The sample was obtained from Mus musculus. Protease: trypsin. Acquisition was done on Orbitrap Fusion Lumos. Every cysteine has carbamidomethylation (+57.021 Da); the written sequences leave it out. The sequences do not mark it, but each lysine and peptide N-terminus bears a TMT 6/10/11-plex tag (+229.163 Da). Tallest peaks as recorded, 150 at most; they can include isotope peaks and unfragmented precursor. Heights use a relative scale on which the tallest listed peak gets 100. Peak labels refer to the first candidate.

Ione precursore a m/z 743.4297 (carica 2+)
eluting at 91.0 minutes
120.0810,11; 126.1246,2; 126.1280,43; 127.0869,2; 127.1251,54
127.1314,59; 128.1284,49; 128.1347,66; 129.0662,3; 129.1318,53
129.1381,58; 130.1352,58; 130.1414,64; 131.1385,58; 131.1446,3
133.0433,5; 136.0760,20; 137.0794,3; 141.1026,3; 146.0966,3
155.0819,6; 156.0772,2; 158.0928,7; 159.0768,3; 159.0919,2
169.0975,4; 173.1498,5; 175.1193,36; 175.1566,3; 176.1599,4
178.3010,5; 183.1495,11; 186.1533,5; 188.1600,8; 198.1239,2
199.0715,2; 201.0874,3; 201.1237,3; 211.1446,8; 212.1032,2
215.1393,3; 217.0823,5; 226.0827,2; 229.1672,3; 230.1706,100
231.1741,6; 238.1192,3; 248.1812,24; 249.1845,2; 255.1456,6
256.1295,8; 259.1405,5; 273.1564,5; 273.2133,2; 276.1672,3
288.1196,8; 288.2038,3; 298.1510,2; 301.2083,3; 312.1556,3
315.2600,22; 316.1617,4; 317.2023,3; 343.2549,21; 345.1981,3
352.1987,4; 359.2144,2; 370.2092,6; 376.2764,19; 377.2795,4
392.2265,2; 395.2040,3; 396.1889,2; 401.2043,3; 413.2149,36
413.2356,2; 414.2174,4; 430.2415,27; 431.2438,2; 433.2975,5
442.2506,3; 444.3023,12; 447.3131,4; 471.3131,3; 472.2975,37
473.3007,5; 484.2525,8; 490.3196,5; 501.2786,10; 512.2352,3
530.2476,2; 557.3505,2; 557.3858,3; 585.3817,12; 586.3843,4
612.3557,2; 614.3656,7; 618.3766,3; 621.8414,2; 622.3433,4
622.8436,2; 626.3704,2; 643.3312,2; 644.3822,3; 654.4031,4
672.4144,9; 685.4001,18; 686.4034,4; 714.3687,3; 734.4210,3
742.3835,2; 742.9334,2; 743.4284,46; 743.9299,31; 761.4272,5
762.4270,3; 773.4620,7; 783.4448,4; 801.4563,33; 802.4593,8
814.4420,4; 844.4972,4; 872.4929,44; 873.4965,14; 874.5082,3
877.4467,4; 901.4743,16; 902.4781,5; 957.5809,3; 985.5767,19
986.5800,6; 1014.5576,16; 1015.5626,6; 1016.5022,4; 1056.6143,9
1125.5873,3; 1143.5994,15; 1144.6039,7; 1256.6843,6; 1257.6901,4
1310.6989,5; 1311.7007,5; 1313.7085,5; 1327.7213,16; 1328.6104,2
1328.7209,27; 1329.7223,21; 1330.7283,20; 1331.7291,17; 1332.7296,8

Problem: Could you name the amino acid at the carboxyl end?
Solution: R, that is, arginine.

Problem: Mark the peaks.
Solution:
m/z 175.1193: y1
m/z 276.1672: y2
m/z 430.2415: y4
m/z 501.2786: y5
m/z 614.3656: y6
m/z 685.4001: y7
m/z 814.4420: y8
m/z 901.4743: y9
m/z 1014.5576: y10
m/z 1143.5994: y11
m/z 343.2549: b1
m/z 472.2975: b2
m/z 585.3817: b3
m/z 672.4144: b4
m/z 801.4563: b5
m/z 872.4929: b6
m/z 985.5767: b7
m/z 1056.6143: b8
m/z 158.0928: y1-NH3
m/z 259.1405: y2-NH3
m/z 316.1617: y3-NH3
m/z 413.2149: y4-NH3
m/z 484.2525: y5-NH3
m/z 1125.5873: y11-H2O
m/z 654.4031: b4-H2O
m/z 783.4448: b5-H2O
m/z 315.2600: a1
m/z 444.3023: a2
m/z 557.3858: a3
m/z 773.4620: a5
m/z 844.4972: a6
m/z 957.5809: a7
m/z 734.4210: precursor-H2O²⁺
m/z 743.4284: precursor²⁺
m/z 127.0869: int PG-CO
m/z 141.1026: int AP-CO
m/z 155.0819: int PG
m/z 159.0768: int GT
m/z 169.0975: int AP
m/z 199.0715: int SE-H2O
m/z 201.0874: int EA
m/z 201.1237: int IS
m/z 217.0823: int SE
m/z 238.1192: int PGT-H2O
m/z 256.1295: int PGT
m/z 288.1196: int SEA
m/z 401.2043: int ISEA
m/z 230.1706: intact tag
m/z 126.1246: tag reporter
m/z 126.1280: tag reporter
m/z 127.1251: tag reporter
m/z 127.1314: tag reporter
m/z 128.1284: tag reporter
m/z 128.1347: tag reporter
m/z 129.1318: tag reporter
m/z 129.1381: tag reporter
m/z 130.1352: tag reporter
m/z 130.1414: tag reporter
m/z 131.1385: tag reporter
m/z 131.1446: tag reporter
m/z 231.1741: intact tag iso1
m/z 414.2174: y4-NH3 iso1
m/z 431.2438: y4 iso1
m/z 473.3007: b2 iso1
m/z 586.3843: b3 iso1
m/z 686.4034: y7 iso1
m/z 743.9299: precursor²⁺ iso1
m/z 802.4593: b5 iso1
m/z 873.4965: b6 iso1
m/z 902.4781: y9 iso1
m/z 986.5800: b7 iso1
m/z 1015.5626: y10 iso1
m/z 1144.6039: y11 iso1

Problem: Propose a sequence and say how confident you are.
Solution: LEISEALAPGTR
Chance of being right: 99%

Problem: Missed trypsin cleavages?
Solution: None present.

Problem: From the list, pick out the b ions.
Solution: b1, b2, b3, b4, b5, b6, b7 and b8.

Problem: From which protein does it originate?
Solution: Protocadherin gamma-C3 (Pcdhgc3, Q91XX1), residues 142 to 153.